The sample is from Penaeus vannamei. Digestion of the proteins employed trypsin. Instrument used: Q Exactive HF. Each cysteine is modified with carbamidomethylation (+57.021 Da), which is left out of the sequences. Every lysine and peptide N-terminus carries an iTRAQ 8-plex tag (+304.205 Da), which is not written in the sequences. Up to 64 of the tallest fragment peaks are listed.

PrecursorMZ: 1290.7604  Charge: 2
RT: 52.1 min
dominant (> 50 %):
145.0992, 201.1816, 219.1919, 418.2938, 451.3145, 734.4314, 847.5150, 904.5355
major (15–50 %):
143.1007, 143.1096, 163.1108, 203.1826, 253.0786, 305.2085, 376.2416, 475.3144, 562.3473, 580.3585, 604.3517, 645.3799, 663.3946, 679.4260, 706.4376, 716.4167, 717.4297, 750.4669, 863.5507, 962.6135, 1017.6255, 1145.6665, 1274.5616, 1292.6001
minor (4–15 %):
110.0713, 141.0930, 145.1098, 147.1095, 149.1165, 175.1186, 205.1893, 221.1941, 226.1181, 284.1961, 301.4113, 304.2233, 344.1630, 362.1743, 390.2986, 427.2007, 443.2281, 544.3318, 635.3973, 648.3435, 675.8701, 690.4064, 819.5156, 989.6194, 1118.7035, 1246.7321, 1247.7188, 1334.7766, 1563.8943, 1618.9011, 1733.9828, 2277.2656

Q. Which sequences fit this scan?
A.
1. LGSTAIGIQTSEGVVLAVEK [confident]

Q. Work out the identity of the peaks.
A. 734.4314: b5; 418.2938: b1; 451.3145: y1; 847.5150: b6; 904.5355: b7; 305.2085: whole tag; 580.3585: y2; 1017.6255: b8; 679.4260: y3; 663.3946: b4; 475.3144: b2; 562.3473: b3; 750.4669: y4; 863.5507: y5; 645.3799: b4-H2O; 1145.6665: b9; 716.4167: b5-H2O; 962.6135: y6; 706.4376: a5; 1733.9828: y14; 390.2986: a1; 819.5156: a6; 544.3318: b3-H2O; 1118.7035: y8; 635.3973: a4; 1334.7766: y10; 1563.8943: y12; 1618.9011: b14; 1246.7321: b10; 284.1961: internal IGI; 989.6194: a8

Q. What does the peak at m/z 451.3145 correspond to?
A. The peak at m/z 451.3145 is assigned to y1, which represents the last residue (K), charge 1+.

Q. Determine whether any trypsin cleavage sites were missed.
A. Zero.

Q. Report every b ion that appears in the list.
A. b1, b2, b3, b4, b5, b6, b7, b8, b9, b10 and b14.

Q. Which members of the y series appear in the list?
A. y1, y2, y3, y4, y5, y6, y8, y10, y12 and y14.